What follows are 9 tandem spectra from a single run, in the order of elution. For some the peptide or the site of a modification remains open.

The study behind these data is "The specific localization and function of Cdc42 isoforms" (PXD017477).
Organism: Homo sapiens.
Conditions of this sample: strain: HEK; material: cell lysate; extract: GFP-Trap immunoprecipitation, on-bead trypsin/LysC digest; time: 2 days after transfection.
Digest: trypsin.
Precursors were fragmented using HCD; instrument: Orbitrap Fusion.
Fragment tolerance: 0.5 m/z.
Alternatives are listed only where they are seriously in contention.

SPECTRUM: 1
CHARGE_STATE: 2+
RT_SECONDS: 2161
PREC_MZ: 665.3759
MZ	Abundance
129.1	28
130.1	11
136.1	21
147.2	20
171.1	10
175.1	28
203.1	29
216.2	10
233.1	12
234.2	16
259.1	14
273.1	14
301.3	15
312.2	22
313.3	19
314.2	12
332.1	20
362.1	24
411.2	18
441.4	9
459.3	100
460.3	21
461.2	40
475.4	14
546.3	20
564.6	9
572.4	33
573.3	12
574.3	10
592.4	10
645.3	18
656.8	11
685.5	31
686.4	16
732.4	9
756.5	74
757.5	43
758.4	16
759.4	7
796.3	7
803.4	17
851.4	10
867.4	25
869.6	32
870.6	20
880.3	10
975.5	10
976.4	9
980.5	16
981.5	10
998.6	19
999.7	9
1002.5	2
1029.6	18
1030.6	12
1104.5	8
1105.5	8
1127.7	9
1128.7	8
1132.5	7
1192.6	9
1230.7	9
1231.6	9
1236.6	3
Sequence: VCEEIAIIPSKK
ID confidence: 0.85
Competing matches: something else - 0.15
Fragment assignments: 129.1 -> y1-H2O, 147.2 -> y1, 175.1 -> a2, 203.1 -> b2, 332.1 -> b3, 362.1 -> y3, 459.3 -> y4, 460.3 -> y4 isotope, 461.2 -> b4, 546.3 -> a5, 564.6 -> y10++, 572.4 -> y5, 573.3 -> y5 isotope, 592.4 -> b11++, 645.3 -> b6, 685.5 -> y6, 686.4 -> y6 isotope, 756.5 -> y7, 757.5 -> y7 isotope, 869.6 -> y8, 870.6 -> y8 isotope, 998.6 -> y9, 999.7 -> y9 isotope, 1127.7 -> y10, 1230.7 -> y11

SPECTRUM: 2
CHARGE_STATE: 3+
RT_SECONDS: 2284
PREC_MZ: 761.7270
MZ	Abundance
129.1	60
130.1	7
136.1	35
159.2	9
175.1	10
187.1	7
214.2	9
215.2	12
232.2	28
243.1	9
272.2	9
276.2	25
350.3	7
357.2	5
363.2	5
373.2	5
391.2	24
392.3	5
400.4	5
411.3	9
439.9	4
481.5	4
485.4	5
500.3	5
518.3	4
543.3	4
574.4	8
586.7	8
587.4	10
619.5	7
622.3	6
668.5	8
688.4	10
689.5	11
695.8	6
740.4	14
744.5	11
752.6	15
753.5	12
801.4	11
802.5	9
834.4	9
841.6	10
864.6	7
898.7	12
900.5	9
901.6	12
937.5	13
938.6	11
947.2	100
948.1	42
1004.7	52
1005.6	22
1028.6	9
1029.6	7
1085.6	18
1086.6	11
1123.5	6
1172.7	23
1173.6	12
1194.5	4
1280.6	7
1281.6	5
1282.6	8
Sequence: FKDPNCVGTVLASRPHTLDGR
ID confidence: 0.90
Fragment assignments: 175.1 -> y1, 214.2 -> y2-H2O, 215.2 -> y2-NH3, 232.2 -> y2, 276.2 -> b2, 363.2 -> a3, 373.2 -> b3-H2O, 391.2 -> b3, 392.3 -> b3 isotope, 543.3 -> y5-H2O, 574.4 -> a5, 688.4 -> b6-NH3, 740.4 -> y14++, 841.6 -> y16++, 898.7 -> y17++, 947.2 -> y18++, 1004.7 -> y19++

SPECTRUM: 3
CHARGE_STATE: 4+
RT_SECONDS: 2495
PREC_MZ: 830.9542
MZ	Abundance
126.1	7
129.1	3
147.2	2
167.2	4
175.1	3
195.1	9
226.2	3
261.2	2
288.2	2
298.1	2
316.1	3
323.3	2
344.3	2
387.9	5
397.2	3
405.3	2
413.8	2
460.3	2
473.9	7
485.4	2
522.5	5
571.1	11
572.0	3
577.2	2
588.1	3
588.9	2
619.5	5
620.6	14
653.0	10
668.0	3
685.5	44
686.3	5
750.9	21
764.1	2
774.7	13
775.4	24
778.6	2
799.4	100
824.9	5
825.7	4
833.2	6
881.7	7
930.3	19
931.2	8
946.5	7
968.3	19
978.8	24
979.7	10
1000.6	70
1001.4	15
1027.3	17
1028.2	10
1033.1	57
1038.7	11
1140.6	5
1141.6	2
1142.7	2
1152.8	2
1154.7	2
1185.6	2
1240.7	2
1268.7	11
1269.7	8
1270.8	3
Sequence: GAPPPPPSRAPTAAPPPPPPSRPSVAVPPPPPNR
ID confidence: 0.80
Competing matches: something else - 0.20
Fragment assignments: 129.1 -> b2, 175.1 -> y1, 226.2 -> b3, 323.3 -> b4, 387.9 -> y7++, 522.5 -> y10++, 620.6 -> y18+++, 653.0 -> y19+++, 685.5 -> y20+++, 833.2 -> y16++, 881.7 -> y17++, 930.3 -> y18++, 968.3 -> y29+++, 978.8 -> y19++, 1000.6 -> y30+++, 1027.3 -> y20++, 1038.7 -> b22-H2O++, 1240.7 -> a14, 1268.7 -> b14, 1269.7 -> b14 isotope

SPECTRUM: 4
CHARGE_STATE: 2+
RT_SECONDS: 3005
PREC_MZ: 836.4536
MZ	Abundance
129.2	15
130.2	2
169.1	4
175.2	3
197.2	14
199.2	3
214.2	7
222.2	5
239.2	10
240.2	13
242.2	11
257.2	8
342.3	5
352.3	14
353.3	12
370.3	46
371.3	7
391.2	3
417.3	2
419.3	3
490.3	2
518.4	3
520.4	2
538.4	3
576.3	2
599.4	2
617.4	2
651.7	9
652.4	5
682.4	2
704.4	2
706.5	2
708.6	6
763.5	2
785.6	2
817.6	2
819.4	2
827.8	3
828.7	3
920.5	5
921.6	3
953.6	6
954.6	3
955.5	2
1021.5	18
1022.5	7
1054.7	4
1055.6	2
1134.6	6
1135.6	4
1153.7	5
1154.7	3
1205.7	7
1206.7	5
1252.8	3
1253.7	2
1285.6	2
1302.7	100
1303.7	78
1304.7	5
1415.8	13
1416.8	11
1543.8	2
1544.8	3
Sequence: KQIPAITCIQSQWR
ID confidence: 0.90
Fragment assignments: 175.2 -> y1, 239.2 -> b2-H2O, 240.2 -> b2-NH3, 257.2 -> b2, 342.3 -> a3, 352.3 -> b3-H2O, 370.3 -> b3, 371.3 -> b3 isotope, 520.4 -> b5-H2O, 538.4 -> b5, 576.3 -> y4, 651.7 -> y11++, 704.4 -> y5, 708.6 -> y12++, 817.6 -> y6, 920.5 -> y7, 921.6 -> y7 isotope, 1021.5 -> y8, 1022.5 -> y8 isotope, 1134.6 -> y9, 1135.6 -> y9 isotope, 1205.7 -> y10, 1206.7 -> y10 isotope, 1285.6 -> y11-NH3, 1302.7 -> y11, 1303.7 -> y11 isotope, 1415.8 -> y12, 1416.8 -> y12 isotope, 1543.8 -> y13

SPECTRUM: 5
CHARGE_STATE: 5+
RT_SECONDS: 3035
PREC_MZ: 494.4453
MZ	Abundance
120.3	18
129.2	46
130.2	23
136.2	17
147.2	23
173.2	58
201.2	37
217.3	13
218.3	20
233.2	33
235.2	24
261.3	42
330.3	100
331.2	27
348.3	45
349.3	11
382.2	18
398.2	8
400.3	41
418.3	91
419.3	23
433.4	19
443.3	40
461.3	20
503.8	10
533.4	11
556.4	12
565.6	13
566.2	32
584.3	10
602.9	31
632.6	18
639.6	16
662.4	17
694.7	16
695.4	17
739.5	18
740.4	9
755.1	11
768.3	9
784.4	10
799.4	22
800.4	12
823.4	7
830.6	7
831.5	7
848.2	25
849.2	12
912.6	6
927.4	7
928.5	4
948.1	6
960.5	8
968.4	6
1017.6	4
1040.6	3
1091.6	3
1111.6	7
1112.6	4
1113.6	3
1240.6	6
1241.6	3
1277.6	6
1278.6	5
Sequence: IFSIIAEGEMHEAIKHEDPCAK
ID confidence: 0.90
Fragment assignments: 120.3 -> immonium F, 129.2 -> y1-H2O, 147.2 -> y1, 201.2 -> y2-NH3, 218.3 -> y2, 233.2 -> a2, 261.3 -> b2, 330.3 -> b3-H2O, 348.3 -> b3, 400.3 -> y7++ or y4-H2O, 418.3 -> y4, 419.3 -> y4 isotope, 433.4 -> a4, 443.3 -> b4-H2O, 461.3 -> b4, 503.8 -> y13+++, 533.4 -> y5, 556.4 -> b5-H2O or y10++, 632.6 -> y17+++, 662.4 -> y6, 755.1 -> y13++, 799.4 -> y7, 800.4 -> y7 isotope, 848.2 -> y15++, 912.6 -> y16++, 927.4 -> y8, 928.5 -> y8 isotope, 948.1 -> y17++, 960.5 -> b9, 968.4 -> b17++, 1040.6 -> y9, 1091.6 -> b10, 1111.6 -> y10, 1112.6 -> y10 isotope, 1240.6 -> y11, 1241.6 -> y11 isotope

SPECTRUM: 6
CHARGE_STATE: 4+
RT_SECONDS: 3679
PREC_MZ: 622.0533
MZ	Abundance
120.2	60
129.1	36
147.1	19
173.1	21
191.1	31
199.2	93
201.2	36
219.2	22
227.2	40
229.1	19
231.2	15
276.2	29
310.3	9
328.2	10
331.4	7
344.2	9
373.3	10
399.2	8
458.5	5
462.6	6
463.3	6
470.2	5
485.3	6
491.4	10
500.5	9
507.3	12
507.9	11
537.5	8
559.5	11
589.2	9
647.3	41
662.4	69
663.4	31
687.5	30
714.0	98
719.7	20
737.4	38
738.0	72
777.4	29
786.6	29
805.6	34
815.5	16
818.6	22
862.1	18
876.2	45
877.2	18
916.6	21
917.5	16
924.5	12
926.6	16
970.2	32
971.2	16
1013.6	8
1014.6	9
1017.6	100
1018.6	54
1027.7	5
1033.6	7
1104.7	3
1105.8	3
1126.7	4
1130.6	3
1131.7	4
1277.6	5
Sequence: GAFASLSELHCDKLHVDPENFR
ID confidence: 0.90
Fragment assignments: 120.2 -> immonium F, 129.1 -> b2, 276.2 -> b3, 507.3 -> b10++ or y8++, 537.5 -> y13+++ or b15+++, 647.3 -> y16+++, 662.4 -> y5, 663.4 -> y5 isotope, 714.0 -> y18+++, 777.4 -> y6, 786.6 -> y20+++, 805.6 -> y13++ or b15++, 862.1 -> y14++, 876.2 -> y7, 877.2 -> y7 isotope, 926.6 -> y15++, 970.2 -> y16++, 1105.8 -> y19++, 1126.7 -> y9

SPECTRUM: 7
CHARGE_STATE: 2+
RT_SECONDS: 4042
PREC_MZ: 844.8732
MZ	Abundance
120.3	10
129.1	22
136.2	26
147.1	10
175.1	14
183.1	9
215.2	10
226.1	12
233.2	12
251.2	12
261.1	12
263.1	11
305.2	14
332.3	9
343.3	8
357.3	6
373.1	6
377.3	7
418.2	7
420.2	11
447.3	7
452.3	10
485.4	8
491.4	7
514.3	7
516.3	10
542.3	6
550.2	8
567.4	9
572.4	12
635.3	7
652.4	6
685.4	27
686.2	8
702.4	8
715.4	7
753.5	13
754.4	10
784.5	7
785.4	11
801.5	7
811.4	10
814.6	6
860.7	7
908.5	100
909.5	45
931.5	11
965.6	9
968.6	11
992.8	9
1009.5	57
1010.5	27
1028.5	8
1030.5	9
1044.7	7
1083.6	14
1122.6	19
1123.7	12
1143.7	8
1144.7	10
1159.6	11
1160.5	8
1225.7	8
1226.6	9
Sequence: FDSNCITPGTEFMAR
ID confidence: 0.90
Fragment assignments: 175.1 -> y1, 263.1 -> b2, 377.3 -> y3, 447.3 -> b4-NH3, 550.2 -> b5-NH3, 567.4 -> b5, 635.3 -> y5-H2O, 652.4 -> a6, 811.4 -> y7, 908.5 -> y8, 909.5 -> y8 isotope, 1009.5 -> y9, 1010.5 -> y9 isotope, 1122.6 -> y10, 1123.7 -> y10 isotope, 1225.7 -> y11

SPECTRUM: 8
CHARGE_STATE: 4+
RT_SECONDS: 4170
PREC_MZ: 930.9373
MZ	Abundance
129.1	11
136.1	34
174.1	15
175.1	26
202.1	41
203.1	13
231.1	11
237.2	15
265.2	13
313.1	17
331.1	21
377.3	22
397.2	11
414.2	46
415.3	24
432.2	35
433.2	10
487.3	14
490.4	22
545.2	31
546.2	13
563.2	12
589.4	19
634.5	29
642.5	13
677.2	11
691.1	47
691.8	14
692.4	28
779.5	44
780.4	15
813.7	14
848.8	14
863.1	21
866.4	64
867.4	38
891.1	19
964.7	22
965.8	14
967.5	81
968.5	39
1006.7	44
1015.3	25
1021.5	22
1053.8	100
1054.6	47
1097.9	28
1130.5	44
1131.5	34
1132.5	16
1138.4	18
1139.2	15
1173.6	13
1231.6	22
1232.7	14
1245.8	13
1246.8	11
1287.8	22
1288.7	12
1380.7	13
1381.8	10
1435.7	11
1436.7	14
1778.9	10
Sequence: NSETMPPPTHTAFSGHHLPFVGFTYTSSCVLSDR
ID confidence: 0.90
Fragment assignments: 136.1 -> immonium Y, 174.1 -> a2, 175.1 -> y1, 202.1 -> b2, 313.1 -> b3-H2O, 331.1 -> b3, 377.3 -> y3, 414.2 -> b4-H2O, 432.2 -> b4, 433.2 -> b4 isotope, 490.4 -> y4, 545.2 -> b5-H2O, 563.2 -> b5, 589.4 -> y5, 677.2 -> y18+++, 692.4 -> y6, 779.5 -> y7, 780.4 -> y7 isotope, 866.4 -> y8, 867.4 -> y8 isotope, 967.5 -> y9, 968.5 -> y9 isotope, 1015.3 -> y18++, 1021.5 -> y28+++, 1053.8 -> y29+++, 1130.5 -> y10, 1131.5 -> y10 isotope, 1231.6 -> y11, 1232.7 -> y11 isotope, 1245.8 -> b23++, 1435.7 -> y13, 1778.9 -> y16

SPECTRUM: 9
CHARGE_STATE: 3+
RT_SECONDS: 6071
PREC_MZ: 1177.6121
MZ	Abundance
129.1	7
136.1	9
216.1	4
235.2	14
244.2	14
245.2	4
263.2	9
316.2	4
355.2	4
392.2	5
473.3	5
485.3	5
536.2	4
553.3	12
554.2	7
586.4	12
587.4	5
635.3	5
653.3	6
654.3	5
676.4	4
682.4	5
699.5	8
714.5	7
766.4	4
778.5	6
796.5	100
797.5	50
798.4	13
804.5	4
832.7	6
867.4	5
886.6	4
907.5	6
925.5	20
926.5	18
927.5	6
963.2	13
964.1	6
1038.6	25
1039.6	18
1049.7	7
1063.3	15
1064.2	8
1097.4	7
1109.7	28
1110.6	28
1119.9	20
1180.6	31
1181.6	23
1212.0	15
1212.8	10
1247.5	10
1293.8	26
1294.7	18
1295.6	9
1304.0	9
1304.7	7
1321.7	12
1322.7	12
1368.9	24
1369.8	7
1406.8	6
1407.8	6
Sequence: YVECSALTQRGLKNVFDEAILAALEPPETQPK
ID confidence: 0.90
Fragment assignments: 129.1 -> y1-H2O, 136.1 -> immonium Y, 235.2 -> a2, 244.2 -> y2, 263.2 -> b2, 355.2 -> y3-NH3, 392.2 -> b3, 473.3 -> y4, 635.3 -> b6-H2O, 653.3 -> b6, 682.4 -> y6-NH3, 699.5 -> y6, 766.4 -> b7, 778.5 -> y7-H2O, 796.5 -> y7, 797.5 -> y7 isotope, 867.4 -> b8, 907.5 -> y8-H2O, 925.5 -> y8, 963.2 -> b17++, 1038.6 -> y9, 1039.6 -> y9 isotope, 1063.3 -> b19++, 1109.7 -> y10, 1110.6 -> b20-H2O++, 1119.9 -> b20++, 1180.6 -> y11, 1181.6 -> y11 isotope, 1212.0 -> b22++, 1247.5 -> b23++, 1293.8 -> y12, 1294.7 -> y12 isotope, 1304.0 -> b24++, 1304.7 -> b12-NH3, 1321.7 -> b12, 1322.7 -> b12 isotope, 1406.8 -> y13, 1407.8 -> b26-H2O++